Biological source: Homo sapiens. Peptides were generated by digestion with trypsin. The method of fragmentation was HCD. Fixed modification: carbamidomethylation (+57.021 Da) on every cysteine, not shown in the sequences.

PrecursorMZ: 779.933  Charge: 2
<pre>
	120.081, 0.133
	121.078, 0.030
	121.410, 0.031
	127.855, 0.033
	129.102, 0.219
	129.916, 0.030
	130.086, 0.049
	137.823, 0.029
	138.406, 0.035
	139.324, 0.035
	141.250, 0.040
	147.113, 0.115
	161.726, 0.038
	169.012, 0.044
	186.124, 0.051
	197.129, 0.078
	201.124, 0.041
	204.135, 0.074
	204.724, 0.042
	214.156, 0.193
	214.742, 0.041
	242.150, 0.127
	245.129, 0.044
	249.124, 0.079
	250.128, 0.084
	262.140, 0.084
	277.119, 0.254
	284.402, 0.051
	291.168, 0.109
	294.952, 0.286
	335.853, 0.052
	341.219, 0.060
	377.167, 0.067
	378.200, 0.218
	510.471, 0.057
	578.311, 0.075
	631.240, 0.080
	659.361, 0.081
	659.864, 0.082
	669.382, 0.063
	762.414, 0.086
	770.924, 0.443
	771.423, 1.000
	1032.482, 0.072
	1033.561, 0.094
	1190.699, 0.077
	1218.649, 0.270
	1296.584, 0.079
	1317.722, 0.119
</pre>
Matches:
#1 QLVANLRGESLSSGK (prob. 99%)
Share of listed intensity explained: 61%
Protein match: Arrestin domain-containing protein 3 (ARRDC3, Q96B67)
Position in protein: 245-259
Organism: Homo sapiens
Order not fixed by the main ion series: Q1-L2, A4-N5, L6-E9, S10-L11
Identified fragments: 147.113 y1, 204.135 y2, 291.168 y3, 378.200 y4, 578.311 y6, 1033.561 y10, 1218.649 y12, 1317.722 y13, 659.361 y13 2+, 242.150 b2, 341.219 b3, 129.102 y1-H2O, 130.086 y1-NH3, 186.124 y2-H2O, 214.156 a2, 770.924 parent-H2O 2+, 771.423 parent-NH3 2+, 201.124 internal SL, 659.864 y13 2+ isotope